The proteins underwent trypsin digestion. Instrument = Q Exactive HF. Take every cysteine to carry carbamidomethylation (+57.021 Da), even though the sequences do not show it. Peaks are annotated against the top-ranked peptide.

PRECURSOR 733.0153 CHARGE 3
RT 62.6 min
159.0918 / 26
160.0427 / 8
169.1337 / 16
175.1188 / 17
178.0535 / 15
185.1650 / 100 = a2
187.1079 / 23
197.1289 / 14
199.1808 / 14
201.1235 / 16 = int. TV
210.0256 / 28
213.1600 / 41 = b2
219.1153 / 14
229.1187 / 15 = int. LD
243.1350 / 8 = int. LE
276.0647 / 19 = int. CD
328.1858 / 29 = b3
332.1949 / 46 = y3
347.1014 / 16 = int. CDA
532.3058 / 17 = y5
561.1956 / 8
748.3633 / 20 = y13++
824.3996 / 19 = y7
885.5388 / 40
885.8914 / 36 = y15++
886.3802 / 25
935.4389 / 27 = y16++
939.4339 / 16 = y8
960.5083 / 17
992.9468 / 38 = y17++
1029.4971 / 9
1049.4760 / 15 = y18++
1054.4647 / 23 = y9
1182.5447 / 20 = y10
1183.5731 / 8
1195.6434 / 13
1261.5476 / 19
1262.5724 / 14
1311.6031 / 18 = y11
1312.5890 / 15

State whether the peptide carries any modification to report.
No, none to report.

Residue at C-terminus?
Lysine [K].

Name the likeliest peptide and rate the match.
- VLDVCDALEKDDYETVGQK, 0.99

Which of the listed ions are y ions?
y3, y5, y7, y8, y9, y10, y11, y13, y15, y16, y17 and y18.